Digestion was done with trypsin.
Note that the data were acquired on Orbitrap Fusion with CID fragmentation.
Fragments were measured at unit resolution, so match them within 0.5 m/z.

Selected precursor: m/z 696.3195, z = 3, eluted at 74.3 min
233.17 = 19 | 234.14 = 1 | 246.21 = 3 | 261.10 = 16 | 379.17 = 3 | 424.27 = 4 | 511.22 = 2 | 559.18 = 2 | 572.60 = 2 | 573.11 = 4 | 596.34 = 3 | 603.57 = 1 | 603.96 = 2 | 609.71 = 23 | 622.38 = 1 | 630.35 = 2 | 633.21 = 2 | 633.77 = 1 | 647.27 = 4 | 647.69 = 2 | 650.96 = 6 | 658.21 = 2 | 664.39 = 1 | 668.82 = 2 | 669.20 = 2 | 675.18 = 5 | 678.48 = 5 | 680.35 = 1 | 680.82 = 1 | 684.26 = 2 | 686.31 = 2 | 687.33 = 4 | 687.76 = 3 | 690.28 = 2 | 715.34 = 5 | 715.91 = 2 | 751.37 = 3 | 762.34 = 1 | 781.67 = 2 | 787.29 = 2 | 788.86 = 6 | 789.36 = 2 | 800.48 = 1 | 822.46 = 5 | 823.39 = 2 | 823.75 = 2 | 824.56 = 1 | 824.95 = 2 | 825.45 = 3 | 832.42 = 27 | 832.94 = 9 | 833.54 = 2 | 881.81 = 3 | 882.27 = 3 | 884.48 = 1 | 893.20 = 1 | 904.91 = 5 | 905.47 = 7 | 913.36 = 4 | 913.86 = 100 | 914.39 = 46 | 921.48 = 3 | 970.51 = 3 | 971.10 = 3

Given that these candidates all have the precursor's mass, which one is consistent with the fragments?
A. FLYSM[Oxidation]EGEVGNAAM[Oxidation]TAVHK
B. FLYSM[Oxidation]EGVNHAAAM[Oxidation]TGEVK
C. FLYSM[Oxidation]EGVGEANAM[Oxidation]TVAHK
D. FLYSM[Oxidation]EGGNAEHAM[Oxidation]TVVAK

Final answer: B, FLYSM[Oxidation]EGVNHAAAM[Oxidation]TGEVK.

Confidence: almost certain
Assignments:
m/z 246.21: y2
m/z 751.37: y7
m/z 822.46: y8
m/z 650.96: y13 2+
m/z 715.34: y14 2+
m/z 788.86: y15 2+
m/z 832.42: y16 2+
m/z 913.86: y17 2+
m/z 609.71: y17 3+
m/z 970.51: y18 2+
m/z 261.10: b2
m/z 424.27: b3
m/z 787.29: b6
m/z 668.82: b12 2+
m/z 921.48: b17 2+
m/z 233.17: a2
m/z 823.39: y8 isotope